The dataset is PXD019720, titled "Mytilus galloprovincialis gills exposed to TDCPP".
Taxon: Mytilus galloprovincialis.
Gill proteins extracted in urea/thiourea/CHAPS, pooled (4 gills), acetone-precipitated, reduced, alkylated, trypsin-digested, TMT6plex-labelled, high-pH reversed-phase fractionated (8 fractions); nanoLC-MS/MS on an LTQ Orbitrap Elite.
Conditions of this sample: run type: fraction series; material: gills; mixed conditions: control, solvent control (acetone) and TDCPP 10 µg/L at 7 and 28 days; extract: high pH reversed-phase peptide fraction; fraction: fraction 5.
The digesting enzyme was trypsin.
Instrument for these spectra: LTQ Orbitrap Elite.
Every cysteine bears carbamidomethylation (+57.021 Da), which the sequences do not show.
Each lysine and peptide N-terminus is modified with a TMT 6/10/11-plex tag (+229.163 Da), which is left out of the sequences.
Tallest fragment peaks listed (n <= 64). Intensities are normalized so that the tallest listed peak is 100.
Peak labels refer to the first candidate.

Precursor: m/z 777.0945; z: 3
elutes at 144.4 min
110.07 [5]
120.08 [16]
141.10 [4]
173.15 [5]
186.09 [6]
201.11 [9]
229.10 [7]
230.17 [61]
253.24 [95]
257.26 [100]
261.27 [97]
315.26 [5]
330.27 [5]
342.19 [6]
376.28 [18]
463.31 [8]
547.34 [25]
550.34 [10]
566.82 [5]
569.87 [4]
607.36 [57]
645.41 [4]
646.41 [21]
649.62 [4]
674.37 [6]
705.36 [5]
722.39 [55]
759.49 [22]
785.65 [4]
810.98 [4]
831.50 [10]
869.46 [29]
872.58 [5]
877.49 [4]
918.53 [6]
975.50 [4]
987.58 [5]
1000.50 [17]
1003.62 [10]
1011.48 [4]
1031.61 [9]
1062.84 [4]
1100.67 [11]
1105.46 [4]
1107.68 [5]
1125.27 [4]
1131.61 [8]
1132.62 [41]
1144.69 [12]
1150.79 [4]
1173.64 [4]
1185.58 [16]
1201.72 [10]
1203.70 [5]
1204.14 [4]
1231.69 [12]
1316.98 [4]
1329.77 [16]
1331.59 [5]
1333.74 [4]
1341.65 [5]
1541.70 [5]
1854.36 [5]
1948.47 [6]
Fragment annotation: 376.28 is y1 +K, 463.31 is y2 +S, 550.34 is y3 +S, 607.36 is y4 +G, 722.39 is y5 +N(deam), 869.46 is y6 +F, 1000.50 is y7 +M, 1185.58 is y9 +GQ, 831.50 is b3 +EKD, 918.53 is b4 +S, 1031.61 is b5 +L, 1144.69 is b6 +L, 1201.72 is b7 +G, 1329.77 is b8 +Q, 705.36 is y5-NH3, 1003.62 is a5, 120.08 is imm. F, 230.17 is intact tag
Proposed peptide: EKDSLLGQMFN(deam)GSSK - confident
Theoretical neutral mass: 2328.2604 Da
Matched intensity: 38%
Bond coverage: 12 of 14
Protein: BTB domain-containing protein (MGAL_10B046751, A0A8B6D188)
Residues: 31-45
Neutral mass: 2328.262 Da